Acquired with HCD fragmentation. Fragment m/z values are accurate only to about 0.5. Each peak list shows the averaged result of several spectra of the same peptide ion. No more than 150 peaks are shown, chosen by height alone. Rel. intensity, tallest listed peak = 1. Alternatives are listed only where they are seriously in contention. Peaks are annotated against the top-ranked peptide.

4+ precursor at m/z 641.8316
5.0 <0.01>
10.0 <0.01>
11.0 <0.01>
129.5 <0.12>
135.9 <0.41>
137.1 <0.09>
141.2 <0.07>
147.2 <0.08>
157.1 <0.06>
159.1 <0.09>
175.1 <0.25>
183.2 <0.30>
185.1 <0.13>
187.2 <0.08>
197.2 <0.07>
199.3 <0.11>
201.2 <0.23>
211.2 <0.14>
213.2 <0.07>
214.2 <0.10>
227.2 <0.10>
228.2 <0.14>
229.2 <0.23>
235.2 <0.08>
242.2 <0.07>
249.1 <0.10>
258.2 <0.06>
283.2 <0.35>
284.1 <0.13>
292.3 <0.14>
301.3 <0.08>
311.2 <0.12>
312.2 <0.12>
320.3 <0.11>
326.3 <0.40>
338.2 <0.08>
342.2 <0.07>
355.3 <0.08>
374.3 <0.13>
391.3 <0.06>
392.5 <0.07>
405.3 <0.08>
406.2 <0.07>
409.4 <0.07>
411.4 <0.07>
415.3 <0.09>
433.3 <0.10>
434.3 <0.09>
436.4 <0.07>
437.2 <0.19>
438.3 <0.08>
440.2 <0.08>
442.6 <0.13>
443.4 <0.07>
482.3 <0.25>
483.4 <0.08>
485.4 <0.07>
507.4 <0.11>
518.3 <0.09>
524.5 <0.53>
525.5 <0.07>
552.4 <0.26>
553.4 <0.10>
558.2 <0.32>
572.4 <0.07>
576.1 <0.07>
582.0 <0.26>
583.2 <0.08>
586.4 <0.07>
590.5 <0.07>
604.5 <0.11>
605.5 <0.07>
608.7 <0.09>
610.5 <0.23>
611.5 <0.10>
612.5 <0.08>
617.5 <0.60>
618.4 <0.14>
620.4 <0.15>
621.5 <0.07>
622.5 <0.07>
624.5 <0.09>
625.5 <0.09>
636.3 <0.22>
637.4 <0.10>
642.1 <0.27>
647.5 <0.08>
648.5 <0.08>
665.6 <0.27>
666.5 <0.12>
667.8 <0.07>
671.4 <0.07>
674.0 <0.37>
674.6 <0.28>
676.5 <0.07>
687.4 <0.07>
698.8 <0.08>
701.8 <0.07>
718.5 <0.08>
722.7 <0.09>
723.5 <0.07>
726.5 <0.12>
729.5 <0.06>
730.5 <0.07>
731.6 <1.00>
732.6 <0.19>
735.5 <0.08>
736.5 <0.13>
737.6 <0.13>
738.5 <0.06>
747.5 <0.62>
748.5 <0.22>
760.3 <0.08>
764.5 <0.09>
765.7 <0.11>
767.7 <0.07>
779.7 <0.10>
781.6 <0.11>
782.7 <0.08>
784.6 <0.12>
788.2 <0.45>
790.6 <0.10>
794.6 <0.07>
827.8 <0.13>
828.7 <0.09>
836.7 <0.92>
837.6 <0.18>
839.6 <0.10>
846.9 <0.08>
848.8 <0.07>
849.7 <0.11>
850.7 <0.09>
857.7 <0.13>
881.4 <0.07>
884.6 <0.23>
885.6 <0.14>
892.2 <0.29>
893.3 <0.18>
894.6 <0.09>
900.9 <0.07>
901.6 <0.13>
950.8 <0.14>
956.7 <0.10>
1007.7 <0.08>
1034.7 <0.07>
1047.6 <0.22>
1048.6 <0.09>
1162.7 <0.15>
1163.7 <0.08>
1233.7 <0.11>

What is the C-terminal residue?
Arginine, i.e. R.

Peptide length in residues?
Peptide length = 21 residues.

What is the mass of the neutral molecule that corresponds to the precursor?
Using (m/z − 1.00728) × 4, the mass is 2563.297 Da.

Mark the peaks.
mz,ion
175.1,y1+ +R
312.2,y2+ +H
213.2,y3++ +L
482.3,y4+ +G
610.5,y5+ +Q
747.5,y6+ +H
884.6,y7+ +H
1047.6,y8+ +Y
524.5,y8++
1162.7,y9+ +D
582.0,y9++
1233.7,y10+ +A
617.5,y10++
674.0,y11++ +I
731.6,y12++ +D
788.2,y13++ +L
836.7,y14++ +P
558.2,y14+++
950.8,y16++ +VE
311.2,b2+ +FY
552.4,b4+ +QL
764.5,b6+ +LV
729.5,y6-H2O+
730.5,y6-NH3+
647.5,b5-H2O+
283.2,a2+
411.4,a3+
736.5,a6+
483.4,y4+ isotope
553.4,b4+ isotope
611.5,y5+ isotope
748.5,y6+ isotope
885.6,y7+ isotope
1048.6,y8+ isotope
1163.7,y9+ isotope

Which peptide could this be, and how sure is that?
FYQLLVEPLDIADYHHQGLHR [99%]